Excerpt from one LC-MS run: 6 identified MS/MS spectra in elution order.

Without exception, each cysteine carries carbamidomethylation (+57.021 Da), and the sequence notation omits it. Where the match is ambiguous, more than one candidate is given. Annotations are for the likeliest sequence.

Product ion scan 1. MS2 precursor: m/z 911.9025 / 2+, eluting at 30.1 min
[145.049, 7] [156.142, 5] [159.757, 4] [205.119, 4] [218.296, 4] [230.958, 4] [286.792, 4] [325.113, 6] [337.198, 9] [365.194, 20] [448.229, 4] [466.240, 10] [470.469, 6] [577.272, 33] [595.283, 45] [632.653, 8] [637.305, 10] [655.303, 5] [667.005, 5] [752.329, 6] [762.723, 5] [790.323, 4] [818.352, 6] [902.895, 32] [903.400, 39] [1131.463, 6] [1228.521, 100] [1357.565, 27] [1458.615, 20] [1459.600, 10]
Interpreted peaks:
637.305 y5
752.329 y6 +D
1131.463 y9 +YTD
1228.521 y10 +P
1357.565 y11 +E
1458.615 y12 +T
365.194 b4
466.240 b5 +T
595.283 b6 +E
448.229 b5-H2O
577.272 b6-H2O
337.198 a4
902.895 p-H2O^2
903.400 p-H2O^2 M+1
Top candidate: LGGHTEPYTDDQGNYR
Probability: 0.90
Alternatives: none
Modified residues: none | Calculated mass: 1821.7918 Da | Matched intensity: 81% | Backbone bonds with an ion: 6 of 15 | Residues the ladder does not order: L1-H4, Y8-D10, Q12-R16

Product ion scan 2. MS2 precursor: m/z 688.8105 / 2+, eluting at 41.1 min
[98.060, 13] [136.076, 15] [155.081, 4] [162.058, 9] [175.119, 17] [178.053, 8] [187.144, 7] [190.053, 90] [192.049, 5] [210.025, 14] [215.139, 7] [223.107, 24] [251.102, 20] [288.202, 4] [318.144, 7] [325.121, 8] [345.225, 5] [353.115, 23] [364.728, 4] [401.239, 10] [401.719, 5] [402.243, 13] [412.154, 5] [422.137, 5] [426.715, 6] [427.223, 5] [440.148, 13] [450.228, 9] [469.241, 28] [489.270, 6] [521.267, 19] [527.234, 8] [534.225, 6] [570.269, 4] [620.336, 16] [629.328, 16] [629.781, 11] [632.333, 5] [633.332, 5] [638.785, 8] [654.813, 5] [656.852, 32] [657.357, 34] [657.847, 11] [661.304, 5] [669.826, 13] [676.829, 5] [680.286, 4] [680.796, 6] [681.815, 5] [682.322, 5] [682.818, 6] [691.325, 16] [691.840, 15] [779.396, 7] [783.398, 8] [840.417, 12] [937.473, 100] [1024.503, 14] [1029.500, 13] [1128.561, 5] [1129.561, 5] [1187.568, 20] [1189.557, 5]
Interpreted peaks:
175.119 y1 +R
450.228 y4 +TSS
521.267 y5 +A
620.336 y6 +V
783.398 y7 +Y
840.417 y8 +G
937.473 y9 +P
469.241 y9^2
1024.503 y10 +S
1187.568 y11 +Y
190.053 b1 +[+42.0106]-M[+15.9949]
353.115 b2 +Y
440.148 b3 +S
422.137 b3-H2O
162.058 a1
325.121 a2
412.154 a3
155.081 int PG
223.107 int YS-CO
251.102 int YS
318.144 int PGY
136.076 imm Y
Top candidate: [+42.0106]-M[+15.9949]YSPGYVATSSR
Probability: 0.99
Alternatives: none
Modified residues: acetylation on the N-terminus and oxidation on M1 | Calculated mass: 1375.6078 Da | Matched intensity: 56% | Backbone bonds with an ion: 9 of 11 | Residues the ladder does not order: T9-S11

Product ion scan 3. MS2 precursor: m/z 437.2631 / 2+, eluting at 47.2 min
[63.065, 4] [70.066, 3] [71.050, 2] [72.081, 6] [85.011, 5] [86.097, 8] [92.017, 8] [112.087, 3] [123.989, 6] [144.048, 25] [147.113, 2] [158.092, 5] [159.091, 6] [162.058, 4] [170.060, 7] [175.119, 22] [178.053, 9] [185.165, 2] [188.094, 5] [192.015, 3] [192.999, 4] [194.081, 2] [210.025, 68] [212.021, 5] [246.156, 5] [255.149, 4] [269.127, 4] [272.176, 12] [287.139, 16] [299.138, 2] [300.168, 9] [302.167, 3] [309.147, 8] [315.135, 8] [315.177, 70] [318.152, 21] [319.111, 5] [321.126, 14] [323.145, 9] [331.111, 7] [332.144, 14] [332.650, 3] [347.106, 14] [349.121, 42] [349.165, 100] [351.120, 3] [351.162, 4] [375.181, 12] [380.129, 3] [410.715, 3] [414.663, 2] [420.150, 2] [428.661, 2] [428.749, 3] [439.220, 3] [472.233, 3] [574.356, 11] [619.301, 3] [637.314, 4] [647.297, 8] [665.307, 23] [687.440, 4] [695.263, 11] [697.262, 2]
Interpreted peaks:
147.113 y1 +K
574.356 y6
687.440 y7 +I
300.168 b2 +WI
272.176 a2
428.749 p-NH3^2
72.081 imm V
86.097 imm L/I
159.091 imm W
Top candidate: WIAGSLVK
Probability: 0.90
Alternatives: none
Modified residues: none | Calculated mass: 872.5120 Da | Matched intensity: 9% | Backbone bonds with an ion: 3 of 7 | Residues the ladder does not order: A3-V7

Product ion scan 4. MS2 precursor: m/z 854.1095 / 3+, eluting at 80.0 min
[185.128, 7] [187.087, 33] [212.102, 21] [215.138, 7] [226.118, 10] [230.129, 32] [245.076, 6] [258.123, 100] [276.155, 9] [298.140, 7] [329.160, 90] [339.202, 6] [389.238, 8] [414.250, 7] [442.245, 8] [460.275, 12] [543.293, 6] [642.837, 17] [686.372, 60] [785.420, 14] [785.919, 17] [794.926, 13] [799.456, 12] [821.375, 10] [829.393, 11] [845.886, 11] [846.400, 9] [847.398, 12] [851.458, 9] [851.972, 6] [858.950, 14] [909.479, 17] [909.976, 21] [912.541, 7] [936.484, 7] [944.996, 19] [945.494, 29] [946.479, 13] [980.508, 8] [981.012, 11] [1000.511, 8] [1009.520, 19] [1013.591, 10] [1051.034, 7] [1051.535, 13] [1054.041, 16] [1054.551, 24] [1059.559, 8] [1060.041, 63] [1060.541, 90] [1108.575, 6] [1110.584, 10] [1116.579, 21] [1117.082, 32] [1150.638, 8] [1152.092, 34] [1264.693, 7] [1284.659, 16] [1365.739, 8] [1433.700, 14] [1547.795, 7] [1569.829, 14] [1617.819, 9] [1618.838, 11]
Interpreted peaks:
276.155 y2 +EK
389.238 y3 +L
460.275 y4 +A
686.372 y6 +PE
799.456 y7 +L
912.541 y8 +L
1013.591 y9 +T
1150.638 y10 +H
1264.693 y11 +N
1365.739 y12 +T
1569.829 y14 +GF
785.420 y14^2
858.950 y15^2 +F
909.479 y16^2 +T
944.996 y17^2 +A
1009.520 y18^2 +E
1060.041 y19^2 +T
1116.579 y20^2 +I
1152.092 y21^2 +A
258.123 b2 +AW
329.160 b3 +A
442.245 b4 +I
543.293 b5 +T
1051.034 b19^2
936.484 y17-NH3^2
1000.511 y18-H2O^2
1051.535 y19-NH3^2
230.129 a2
414.250 a4
185.128 int AI
215.138 int IT
298.140 int PEA
785.919 y14^2 M+1
909.976 y16^2 M+1
945.494 y17^2 M+1
1060.541 y19^2 M+1
1117.082 y20^2 M+1
Top candidate: AWAITEATFGFTNHTLLPEALEK
Probability: 0.99
Alternatives: none
Modified residues: none | Calculated mass: 2559.3009 Da | Matched intensity: 72% | Backbone bonds with an ion: 18 of 22 | Residues the ladder does not order: A1-W2, G10-F11, P18-E19, E22-K23

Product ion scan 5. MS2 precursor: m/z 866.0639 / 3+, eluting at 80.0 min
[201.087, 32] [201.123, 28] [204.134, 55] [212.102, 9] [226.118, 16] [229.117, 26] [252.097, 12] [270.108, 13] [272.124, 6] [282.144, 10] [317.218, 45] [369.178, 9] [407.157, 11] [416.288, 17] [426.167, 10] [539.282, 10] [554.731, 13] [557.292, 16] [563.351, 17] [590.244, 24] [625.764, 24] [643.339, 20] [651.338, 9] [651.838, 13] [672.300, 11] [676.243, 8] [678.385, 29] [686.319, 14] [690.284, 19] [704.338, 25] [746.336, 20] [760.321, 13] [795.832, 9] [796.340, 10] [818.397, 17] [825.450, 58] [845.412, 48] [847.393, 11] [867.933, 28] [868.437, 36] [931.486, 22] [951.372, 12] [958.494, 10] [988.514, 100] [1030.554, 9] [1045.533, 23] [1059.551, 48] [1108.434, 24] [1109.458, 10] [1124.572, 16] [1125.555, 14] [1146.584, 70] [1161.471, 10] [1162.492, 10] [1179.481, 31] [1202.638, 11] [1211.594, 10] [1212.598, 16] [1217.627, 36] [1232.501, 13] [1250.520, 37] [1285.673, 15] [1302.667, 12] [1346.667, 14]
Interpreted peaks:
204.134 y2 +GK
317.218 y3 +I
416.288 y4 +V
563.351 y5 +F
678.385 y6 +D
825.450 y7 +F
988.514 y8 +Y
1059.551 y9 +A
1146.584 y10 +S
1217.627 y11 +A
1346.667 y12 +E
229.117 b2 +EV
557.292 b6
704.338 b7 +M[+15.9949]
1108.434 b11
1179.481 b12 +A
1250.520 b13 +A
282.144 b3-H2O
369.178 b4-H2O
539.282 b6-H2O
686.319 b7-H2O
1161.471 b12-H2O
1232.501 b13-H2O
201.123 a2
201.087 int AE
272.124 int AAE
426.167 int YFD
Top candidate: EVASGLM[+15.9949]SSDDAAEASAYFDFVIGK
Probability: 0.99
Alternatives: none
Modified residues: oxidation on M7 | Calculated mass: 2595.1687 Da | Matched intensity: 57% | Backbone bonds with an ion: 16 of 24 | Residues the ladder does not order: E1-V2, A3-L6, S8-D11, G24-K25

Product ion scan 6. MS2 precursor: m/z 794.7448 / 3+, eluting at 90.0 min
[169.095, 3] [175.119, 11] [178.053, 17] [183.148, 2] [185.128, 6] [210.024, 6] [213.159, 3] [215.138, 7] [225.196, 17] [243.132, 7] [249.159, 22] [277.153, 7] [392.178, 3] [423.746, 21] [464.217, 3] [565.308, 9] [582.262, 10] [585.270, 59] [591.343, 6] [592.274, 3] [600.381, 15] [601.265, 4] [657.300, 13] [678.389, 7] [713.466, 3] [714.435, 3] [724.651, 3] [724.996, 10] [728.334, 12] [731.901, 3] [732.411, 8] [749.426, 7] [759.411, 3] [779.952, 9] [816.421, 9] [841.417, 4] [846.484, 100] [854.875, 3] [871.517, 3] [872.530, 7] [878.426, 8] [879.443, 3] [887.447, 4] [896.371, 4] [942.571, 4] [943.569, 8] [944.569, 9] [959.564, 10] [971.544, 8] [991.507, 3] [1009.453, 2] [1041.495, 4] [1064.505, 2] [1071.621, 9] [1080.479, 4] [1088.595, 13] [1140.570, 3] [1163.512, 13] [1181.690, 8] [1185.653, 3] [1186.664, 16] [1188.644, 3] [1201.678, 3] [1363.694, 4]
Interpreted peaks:
175.119 y1 +R
565.308 y5
678.389 y6 +I
749.426 y7 +A
846.484 y8 +P
423.746 y8^2
959.564 y9 +I
1088.595 y10 +E
1201.678 y11 +L
185.128 b2 +LA
896.371 b8
1009.453 b9 +L
1080.479 b10 +A
732.411 y7-NH3
1163.512 b11-H2O
Top candidate: LAACFMDSLATLEIPAIGYGIR
Probability: 0.99
Alternatives: none
Modified residues: only the fixed ones | Calculated mass: 2381.2123 Da | Matched intensity: 37% | Backbone bonds with an ion: 12 of 21 | Residues the ladder does not order: L1-A2, A3-S8, G18-I21

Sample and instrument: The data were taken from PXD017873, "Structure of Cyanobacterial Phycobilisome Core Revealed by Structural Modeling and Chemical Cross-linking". Sample species: Synechocystis sp. PCC 6803 substr. GT-S. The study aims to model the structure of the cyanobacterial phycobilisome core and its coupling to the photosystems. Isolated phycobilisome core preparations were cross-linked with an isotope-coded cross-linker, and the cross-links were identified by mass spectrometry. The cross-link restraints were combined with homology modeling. Sample details: treatment: BS3 chemical cross-linking. The sample was digested using trypsin. Data were collected on Q Exactive HF.